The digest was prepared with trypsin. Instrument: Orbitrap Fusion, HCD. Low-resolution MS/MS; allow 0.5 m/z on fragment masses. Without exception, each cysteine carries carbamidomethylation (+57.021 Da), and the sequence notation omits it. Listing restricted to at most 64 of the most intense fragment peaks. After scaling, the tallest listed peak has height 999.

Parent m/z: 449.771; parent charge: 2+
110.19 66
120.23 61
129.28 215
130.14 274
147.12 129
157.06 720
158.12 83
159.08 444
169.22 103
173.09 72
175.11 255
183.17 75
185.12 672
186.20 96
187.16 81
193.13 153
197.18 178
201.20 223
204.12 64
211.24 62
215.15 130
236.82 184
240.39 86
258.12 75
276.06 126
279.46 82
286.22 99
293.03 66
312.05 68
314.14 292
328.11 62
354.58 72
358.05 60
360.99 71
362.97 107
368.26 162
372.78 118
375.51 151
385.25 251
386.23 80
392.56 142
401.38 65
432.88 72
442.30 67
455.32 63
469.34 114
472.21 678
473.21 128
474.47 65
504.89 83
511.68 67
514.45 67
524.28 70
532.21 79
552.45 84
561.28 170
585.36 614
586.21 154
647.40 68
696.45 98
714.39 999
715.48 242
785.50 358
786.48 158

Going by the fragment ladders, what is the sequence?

Converting the precursor at m/z 449.771 (2+) to neutral mass gives 897.527 Da.

Starting from water plus a proton (19.018), the y series reads from the C-terminus:
y1 175.11: +156.09 = R
y3 385.25: +210.14 = perhaps L/I + P (order unknown)
y4 472.21: +86.96 = S
y5 585.36: +113.15 = L/I
y6 714.39: +129.03 = E
y7 785.50: +71.11 = A
Final y -> MH+: 113.03 = L/I

From a start of one proton (1.007), the b ions read from the N-terminal end:
b2 185.12: +184.11 = perhaps A + L/I, or P + S (order unknown)
b3 314.14: +129.02 = E

Partial sequence: LAELS<210.14>R. Leu and Ile weigh the same, so both are written L.

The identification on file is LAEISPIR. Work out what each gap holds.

210.14 = PI (calculated 210.137)
Total: 897.528 Da calculated, 897.527 Da from the precursor.

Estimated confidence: 99%
What each peak is: {"175.11": "y1", "385.25": "y3", "472.21": "y4", "236.82": "y4^2", "585.36": "y5", "714.39": "y6", "785.50": "y7", "185.12": "b2", "314.14": "b3", "368.26": "y3-17", "455.32": "y4-17", "286.22": "a3", "157.06": "a2 or y1-18", "696.45": "a7 or y6-18", "386.23": "y3 M+1", "473.21": "y4 M+1", "586.21": "y5 M+1", "715.48": "y6 M+1", "786.48": "y7 M+1"}